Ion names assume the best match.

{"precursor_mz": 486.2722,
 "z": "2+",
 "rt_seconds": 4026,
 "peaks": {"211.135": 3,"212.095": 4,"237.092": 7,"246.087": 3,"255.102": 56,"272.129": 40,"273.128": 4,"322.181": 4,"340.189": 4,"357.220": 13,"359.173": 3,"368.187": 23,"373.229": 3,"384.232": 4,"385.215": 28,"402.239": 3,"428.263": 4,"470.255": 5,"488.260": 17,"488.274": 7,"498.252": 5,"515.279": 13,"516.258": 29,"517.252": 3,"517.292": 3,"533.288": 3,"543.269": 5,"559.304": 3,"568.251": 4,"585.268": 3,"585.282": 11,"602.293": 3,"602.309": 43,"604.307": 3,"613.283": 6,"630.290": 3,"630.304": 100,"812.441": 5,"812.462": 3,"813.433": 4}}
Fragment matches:
ion	m/z
b3+	385.215
b4+	516.258
b5+	630.304
b3-NH3+	368.187
b4-H2O+	498.252
b5-NH3+	613.283
a3+	357.220
a5+	602.309
internal LMN	359.173
internal RLMN	515.279
Putative IDs:
* DRLMNPLI [85%]
* something unlisted [15%]
Mods: none; Error: +2.9 ppm; Intensity explained: 54%; Precursor neutral mass: 970.530 Da; Order taken from the database: D1-L3, P6-I8

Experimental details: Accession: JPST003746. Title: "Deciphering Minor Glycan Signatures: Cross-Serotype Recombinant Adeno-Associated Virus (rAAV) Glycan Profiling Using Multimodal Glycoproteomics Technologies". The study profiles minor glycan signatures in recombinant adeno-associated virus preparations across serotypes using lectin microarrays and LC-MS/MS glycoproteomics. Runs compare Urtica dioica lectin (UDA) single-step protein-level enrichment with UDA protein/glycopeptide dual enrichment around Asp-N digestion, on vectors of different serotypes including empty capsids. Sample details: organism: adeno-associated virus (recombinant vector); material: purified recombinant AAV vector preparation. The proteins had been digested by Asp-N. Spectra were acquired on timsTOF fleX MALDI-2.